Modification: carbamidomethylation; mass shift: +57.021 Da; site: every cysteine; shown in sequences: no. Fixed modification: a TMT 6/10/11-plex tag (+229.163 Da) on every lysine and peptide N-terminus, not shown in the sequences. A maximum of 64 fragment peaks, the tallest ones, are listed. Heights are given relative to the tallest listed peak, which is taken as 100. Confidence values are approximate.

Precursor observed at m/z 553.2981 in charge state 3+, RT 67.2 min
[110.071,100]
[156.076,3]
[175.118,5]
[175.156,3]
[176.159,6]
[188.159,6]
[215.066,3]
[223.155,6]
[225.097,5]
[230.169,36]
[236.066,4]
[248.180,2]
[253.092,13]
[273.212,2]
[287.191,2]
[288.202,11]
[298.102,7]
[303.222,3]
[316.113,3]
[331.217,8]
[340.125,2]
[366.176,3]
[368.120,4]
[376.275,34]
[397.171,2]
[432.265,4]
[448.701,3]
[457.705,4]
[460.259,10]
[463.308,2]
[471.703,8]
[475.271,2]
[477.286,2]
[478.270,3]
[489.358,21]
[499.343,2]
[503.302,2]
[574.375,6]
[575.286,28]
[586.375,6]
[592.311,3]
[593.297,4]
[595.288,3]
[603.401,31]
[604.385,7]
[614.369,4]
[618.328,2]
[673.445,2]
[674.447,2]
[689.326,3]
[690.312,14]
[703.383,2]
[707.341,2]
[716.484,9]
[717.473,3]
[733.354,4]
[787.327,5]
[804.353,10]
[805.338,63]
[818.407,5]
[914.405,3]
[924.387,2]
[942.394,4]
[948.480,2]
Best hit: TEN[Deamidated]N[Deamidated]DHINLK (confident, 99%)
PTMs: deamidation on N3 and deamidation on N4
Theoretical neutral mass: 1656.8725 Da
Precursor mass error: +0.0 ppm
Matched intensity: 73%
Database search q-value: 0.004
Protein: Small ubiquitin-related modifier 2 (SUMO2, P61956)
Residues: 12-21
Species: Homo sapiens
Stretches of unproven order: none
Peak identities:
[110.071,100] <immonium H>
[156.076,3] <?>
[175.118,5] <?>
[175.156,3] <?>
[176.159,6] <?>
[188.159,6] <?>
[215.066,3] <?>
[223.155,6] <?>
[225.097,5] <internal-DH-CO>
[230.169,36] <whole tag>
[236.066,4] <?>
[248.180,2] <?>
[253.092,13] <internal-DH>
[273.212,2] <?>
[287.191,2] <?>
[288.202,11] <?>
[298.102,7] <?>
[303.222,3] <a_1>
[316.113,3] <?>
[331.217,8] <b_1>
[340.125,2] <?>
[366.176,3] <internal-DHI>
[368.120,4] <internal-N[Deamidated]DH>
[376.275,34] <y_1>
[397.171,2] <?>
[432.265,4] <a_2>
[448.701,3] <?>
[457.705,4] <?>
[460.259,10] <b_2>
[463.308,2] <?>
[471.703,8] <b_6^2>
[475.271,2] <?>
[477.286,2] <?>
[478.270,3] <?>
[489.358,21] <y_2>
[499.343,2] <?>
[503.302,2] <?>
[574.375,6] <?>
[575.286,28] <b_3>
[586.375,6] <y_3-NH3>
[592.311,3] <?>
[593.297,4] <?>
[595.288,3] <?>
[603.401,31] <y_3>
[604.385,7] <?>
[614.369,4] <?>
[618.328,2] <?>
[673.445,2] <?>
[674.447,2] <?>
[689.326,3] <?>
[690.312,14] <b_4>
[703.383,2] <?>
[707.341,2] <?>
[716.484,9] <y_4>
[717.473,3] <?>
[733.354,4] <?>
[787.327,5] <b_5-H2O>
[804.353,10] <?>
[805.338,63] <b_5>
[818.407,5] <?>
[914.405,3] <a_6>
[924.387,2] <b_6-H2O>
[942.394,4] <b_6>
[948.480,2] <?>

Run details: The sample analysed here came from Homo sapiens. The sample: strain: KKU-100; material: biliary tract cancer cells; extract: whole proteome. The protein sample was treated with trypsin for digestion. Instrument: Q Exactive.